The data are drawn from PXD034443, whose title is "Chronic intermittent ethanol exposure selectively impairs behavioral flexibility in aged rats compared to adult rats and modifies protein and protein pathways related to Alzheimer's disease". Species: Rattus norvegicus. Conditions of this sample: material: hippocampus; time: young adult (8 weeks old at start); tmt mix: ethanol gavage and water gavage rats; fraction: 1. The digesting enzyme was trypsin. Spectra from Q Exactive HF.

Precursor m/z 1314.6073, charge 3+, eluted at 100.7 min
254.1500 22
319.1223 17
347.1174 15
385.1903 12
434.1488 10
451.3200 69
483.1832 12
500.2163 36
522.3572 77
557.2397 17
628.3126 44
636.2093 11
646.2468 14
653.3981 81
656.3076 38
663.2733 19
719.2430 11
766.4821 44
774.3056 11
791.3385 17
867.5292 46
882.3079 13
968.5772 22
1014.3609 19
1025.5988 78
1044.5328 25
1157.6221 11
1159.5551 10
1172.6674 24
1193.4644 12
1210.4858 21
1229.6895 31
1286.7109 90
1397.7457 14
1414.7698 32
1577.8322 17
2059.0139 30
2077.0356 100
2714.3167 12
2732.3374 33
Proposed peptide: C(cam)WSSDTYNPVPGVMDGVPSSNNYQGGFGTTLMAK(tmtpro)
Match probability: 99%
Formula: C165[13C]7H258N42[15N]2O56S3
Theoretical neutral mass: 3940.8031 Da
Explained intensity: 85%
Bond coverage: 18 of 33
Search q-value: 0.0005
Source protein: 3-hydroxyisobutyrate dehydrogenase, mitochondrial (Hibadh, P29266)
Residues: 250-283
Protein's organism: Rattus norvegicus
Measured neutral mass: 3940.800 Da
Identified fragments: 254.1500 is internal VPG | 319.1223 is a2 | 347.1174 is b2 | 385.1903 is internal PGVM | 434.1488 is b3 | 451.3200 is y1 | 500.2163 is internal PGVMD | 522.3572 is y2 | 557.2397 is internal PGVMDG | 636.2093 is b5 | 653.3981 is y3 | 663.2733 is internal PSSNNY | 719.2430 is b6-18 | 766.4821 is y4 | 867.5292 is y5 | 882.3079 is b7-18 | 968.5772 is y6 | 1014.3609 is b8 | 1025.5988 is y7 | 1172.6674 is y8 | 1193.4644 is b10-17 | 1210.4858 is b10 | 1229.6895 is y9 | 1286.7109 is y10 | 1397.7457 is y11-17 | 1414.7698 is y11 | 1577.8322 is y12 | 2059.0139 is y17-18 | 2077.0356 is y17 | 2714.3167 is y24-18 | 2732.3374 is y24